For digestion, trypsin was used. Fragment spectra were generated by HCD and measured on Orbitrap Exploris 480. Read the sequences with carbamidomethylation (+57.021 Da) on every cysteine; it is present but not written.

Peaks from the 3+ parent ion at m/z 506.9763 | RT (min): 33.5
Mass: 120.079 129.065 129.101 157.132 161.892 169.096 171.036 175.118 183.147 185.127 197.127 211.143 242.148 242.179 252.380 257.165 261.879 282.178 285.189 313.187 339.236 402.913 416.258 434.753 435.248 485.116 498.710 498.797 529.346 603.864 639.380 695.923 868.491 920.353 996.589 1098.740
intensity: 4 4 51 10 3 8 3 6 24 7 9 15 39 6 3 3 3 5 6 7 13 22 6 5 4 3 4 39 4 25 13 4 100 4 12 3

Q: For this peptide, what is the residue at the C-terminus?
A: Arginine, R.

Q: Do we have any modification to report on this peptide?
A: No, nothing to report.

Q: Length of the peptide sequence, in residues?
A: It has 15 residues.

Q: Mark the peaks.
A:
b2 129.07
internal AL-CO 157.13
internal AP 169.10
y1 175.12
internal PI-CO 183.15
internal AL 185.13
internal PI 211.14
b3 242.15
internal LAP 282.18
a4 285.19
b4 313.19
internal PIK 339.24
y3 416.26
y8(2+) 434.75
y9(2+) 498.80
y4 529.35
y11(2+) 603.86
y12(2+) 639.38
y13(2+) 695.92
y8 868.49
y9 996.59

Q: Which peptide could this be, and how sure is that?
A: GALAPIKPGNALQLR
Est. probability: 99%
Also possible: nothing close

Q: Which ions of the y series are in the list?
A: y1, y3, y4, y8, y9, y11, y12 and y13.

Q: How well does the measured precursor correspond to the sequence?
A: Calculated m/z: 506.9753; error: +1.9 ppm.

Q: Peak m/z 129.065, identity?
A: At m/z 129.065: b2, corresponding to the first 2 residues (GA), charge 1+.